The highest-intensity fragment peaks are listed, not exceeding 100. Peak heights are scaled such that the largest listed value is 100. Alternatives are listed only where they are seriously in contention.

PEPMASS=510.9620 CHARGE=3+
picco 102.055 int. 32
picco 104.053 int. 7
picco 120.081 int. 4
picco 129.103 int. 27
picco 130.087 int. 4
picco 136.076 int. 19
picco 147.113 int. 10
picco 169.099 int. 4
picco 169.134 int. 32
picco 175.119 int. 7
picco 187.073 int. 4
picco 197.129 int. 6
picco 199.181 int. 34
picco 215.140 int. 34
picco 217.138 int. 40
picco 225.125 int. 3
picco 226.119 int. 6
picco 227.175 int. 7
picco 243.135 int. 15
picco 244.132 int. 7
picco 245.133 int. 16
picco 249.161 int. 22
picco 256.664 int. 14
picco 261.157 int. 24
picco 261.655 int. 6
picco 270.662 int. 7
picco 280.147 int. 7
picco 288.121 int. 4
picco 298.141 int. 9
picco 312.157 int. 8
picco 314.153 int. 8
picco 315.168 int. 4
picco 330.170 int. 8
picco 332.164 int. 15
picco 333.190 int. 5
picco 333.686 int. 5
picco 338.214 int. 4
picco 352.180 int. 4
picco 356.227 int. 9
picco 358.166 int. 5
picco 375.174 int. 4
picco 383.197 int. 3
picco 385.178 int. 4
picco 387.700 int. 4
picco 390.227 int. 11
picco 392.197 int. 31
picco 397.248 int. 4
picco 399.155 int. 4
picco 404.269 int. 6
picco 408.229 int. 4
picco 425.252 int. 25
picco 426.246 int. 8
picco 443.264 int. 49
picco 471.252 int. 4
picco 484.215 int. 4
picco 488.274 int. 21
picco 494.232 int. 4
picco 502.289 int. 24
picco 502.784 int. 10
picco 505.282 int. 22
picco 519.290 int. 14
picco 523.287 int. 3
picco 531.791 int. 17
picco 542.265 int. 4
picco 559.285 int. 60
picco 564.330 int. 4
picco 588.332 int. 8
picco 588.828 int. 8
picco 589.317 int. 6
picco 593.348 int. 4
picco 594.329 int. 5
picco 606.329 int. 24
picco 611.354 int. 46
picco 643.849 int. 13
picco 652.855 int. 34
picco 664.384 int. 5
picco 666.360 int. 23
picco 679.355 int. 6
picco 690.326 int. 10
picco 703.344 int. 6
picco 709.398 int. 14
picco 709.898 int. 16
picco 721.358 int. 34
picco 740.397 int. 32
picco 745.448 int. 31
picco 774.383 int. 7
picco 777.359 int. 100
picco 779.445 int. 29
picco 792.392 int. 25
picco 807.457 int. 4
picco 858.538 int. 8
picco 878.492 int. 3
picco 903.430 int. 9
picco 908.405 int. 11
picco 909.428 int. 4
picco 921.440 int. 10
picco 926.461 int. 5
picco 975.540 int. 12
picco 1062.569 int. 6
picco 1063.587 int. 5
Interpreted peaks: 147.113 = y_1 +K, 564.330 = y_4 +FNR, 679.355 = y_5 +D, 807.457 = y_6 +K, 878.492 = y_7 +A, 975.540 = y_8 +P, 488.274 = y_8++, 1062.569 = y_9 +S, 531.791 = y_9++, 588.332 = y_10++ +I, 652.855 = y_11++ +E, 709.398 = y_12++ +I, 227.175 = b_2 +II, 129.103 = y_1-H2O, 130.087 = y_1-NH3, 643.849 = y_11-H2O++, 199.181 = a_2, 505.282 = prec-NH3+++, 102.055 = imm E, 120.081 = imm F, 709.898 = y_12++ iso1
Candidate sequences:
1) IIEISPAKDFNRK (prob. 99%)
Modified residues: none | Theoretical neutral mass: 1529.8566 Da | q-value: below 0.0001 | Protein: Replication protein A (rpa, Q6LYF9) | Protein positions: 80-92 | Protein's organism: Methanococcus maripaludis | Precursor neutral mass: 1529.864 Da
Probably co-isolated: LMSMPEASR (2+), giving 175.119 = y_1, 245.133 = b_2, 332.164 = b_3, 333.190 = y_3, 559.285 = y_5, 690.326 = y_6, 777.359 = y_7, 908.405 = y_8

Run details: Organisms in this study: Nitratidesulfovibrio vulgaris str. Hildenborough and Methanococcus maripaludis S2. Conditions of this sample: material: whole cells; medium: CCMA medium, anaerobic, 37 °C; time: stationary phase. Digest: trypsin. Data were collected with HCD fragmentation on Orbitrap Exploris 480.